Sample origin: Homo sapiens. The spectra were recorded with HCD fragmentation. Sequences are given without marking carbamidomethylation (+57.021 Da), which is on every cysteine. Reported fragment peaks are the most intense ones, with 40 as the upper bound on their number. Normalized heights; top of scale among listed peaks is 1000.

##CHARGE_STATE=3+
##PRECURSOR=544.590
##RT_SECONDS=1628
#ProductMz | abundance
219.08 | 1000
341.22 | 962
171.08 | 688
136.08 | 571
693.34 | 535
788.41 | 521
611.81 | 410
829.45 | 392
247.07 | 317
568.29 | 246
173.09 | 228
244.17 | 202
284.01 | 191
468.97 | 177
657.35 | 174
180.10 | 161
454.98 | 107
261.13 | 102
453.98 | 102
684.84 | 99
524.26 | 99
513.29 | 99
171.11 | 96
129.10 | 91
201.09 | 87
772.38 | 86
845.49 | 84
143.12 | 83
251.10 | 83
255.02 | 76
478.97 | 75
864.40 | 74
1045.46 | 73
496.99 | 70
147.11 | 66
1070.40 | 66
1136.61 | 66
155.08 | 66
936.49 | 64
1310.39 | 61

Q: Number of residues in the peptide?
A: It has 15 residues.

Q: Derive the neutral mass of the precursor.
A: With 1.00728 as the proton mass, (m/z − 1.00728) × 3 = 1630.748 Da.

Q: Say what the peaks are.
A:
  147.11 y1 +K
  244.17 y2 +P
  341.22 y3 +P
  171.11 y3^2+
  936.49 y9
  568.29 y11^2+ +AQ
  611.81 y12^2+ +S
  693.34 y13^2+ +Y
  247.07 b2 +DM
  129.10 y1-H2O
  524.26 y10-NH3^2+
  219.08 a2
  155.08 internal AT-H2O
  173.09 internal AT
  251.10 internal YS
  136.08 imm. Y

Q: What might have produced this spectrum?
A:
#1 DMYSAQSHQAATPPK, highly likely, 90%